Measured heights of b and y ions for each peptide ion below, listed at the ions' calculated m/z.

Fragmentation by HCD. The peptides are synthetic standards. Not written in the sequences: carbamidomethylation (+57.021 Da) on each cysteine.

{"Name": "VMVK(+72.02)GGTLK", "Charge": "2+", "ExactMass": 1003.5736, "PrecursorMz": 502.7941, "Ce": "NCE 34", "peak_mz": [147.11,231.12,260.20,330.18,338.21,361.24,387.74,418.27,453.26,475.29,530.30,675.40,774.47,905.51], "i": [20,40,10,3,3,4,11,7,5,49,1,67,100,34], "label": ["y1","b2","y2","b3","y6++","y3","y7++","y4","y8++","y5","b4","y6","y7","y8"]}

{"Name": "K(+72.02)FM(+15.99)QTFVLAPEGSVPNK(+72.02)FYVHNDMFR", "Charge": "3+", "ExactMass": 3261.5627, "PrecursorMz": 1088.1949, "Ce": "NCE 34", "peak_mz": [175.12,348.19,453.23,495.23,682.30,819.36,820.39,918.43,970.47,1081.49,1228.56,1542.72,1639.77], "i": [72,49,23,23,21,45,38,22,18,33,32,22,100], "label": ["y1","b2","y3","b3","y5","y6","y12++","y7","b7","y8","y9","y11","y12"]}

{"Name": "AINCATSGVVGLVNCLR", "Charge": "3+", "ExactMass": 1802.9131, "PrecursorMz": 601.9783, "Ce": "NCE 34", "peak_mz": [175.12,185.13,288.20,299.17,331.18,448.23,459.20,530.24,562.28,631.29,661.35,774.43,775.34,831.45,874.41,930.52,1030.50,1086.61,1345.73], "i": [23,9,8,7,4,10,3,4,63,2,68,19,14,100,12,25,5,4,2], "label": ["y1","b2","y2","b3","y5++","y3","b4","b5","y4","b6","y5","y6","b8","y7","b9","y8","b11","y10","y13"]}

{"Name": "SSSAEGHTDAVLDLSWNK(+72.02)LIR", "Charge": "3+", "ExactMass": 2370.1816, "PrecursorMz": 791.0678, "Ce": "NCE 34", "peak_mz": [175.07,175.12,288.20,401.29,451.27,472.19,521.73,601.40,656.26,715.45,757.31,872.34,901.53,943.38,988.56,1042.44,1101.64,1155.53,1216.67,1270.55,1329.75,1383.64], "i": [10,64,35,15,7,8,4,24,7,66,4,18,71,49,100,56,26,14,35,41,11,6], "label": ["b2","y1","y2","y3","y6++","b10++","b11++","y4","b7","y5","b8","b9","y6","b10","y7","b11","y8","b12","y9","b13","y10","b14"]}

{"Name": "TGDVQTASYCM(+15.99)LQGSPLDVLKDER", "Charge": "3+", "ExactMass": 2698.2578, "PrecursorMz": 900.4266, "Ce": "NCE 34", "peak_mz": [175.12,542.80,759.44,874.46,1084.60,1141.05,1164.05], "i": [55,21,100,43,81,18,29], "label": ["y1","y9++","y6","y7","y9","b21++","y20++"]}

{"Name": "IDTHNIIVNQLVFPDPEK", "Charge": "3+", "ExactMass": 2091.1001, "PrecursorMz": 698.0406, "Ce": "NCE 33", "peak_mz": [147.11,187.11,229.12,276.16,366.68,373.21,404.22,453.76,467.22,488.24,510.78,574.81,581.27,585.29,631.35,694.35,732.36,807.44,831.42,906.50,944.51,1020.55,1072.57,1148.61,1186.61,1261.69], "i": [11,1,3,7,2,100,3,4,6,9,6,15,30,70,3,61,64,47,58,29,22,14,4,22,4,2], "label": ["y1","y3++","b2","y2","y6++","y3","b7++","b8++","b4","y4","b9++","b10++","b5","y5","b11++","b6","y6","b7","y7","b8","y8","b9","y9","b10","y10","b11"]}

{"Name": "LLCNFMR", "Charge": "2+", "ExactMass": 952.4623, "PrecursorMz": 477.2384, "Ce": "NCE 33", "peak_mz": [175.12,227.18,306.16,364.15,387.21,420.70,453.23,567.27,727.30,840.39], "i": [13,6,5,2,1,1,7,22,100,28], "label": ["y1","b2","y2","y5++","b3","y6++","y3","y4","y5","y6"]}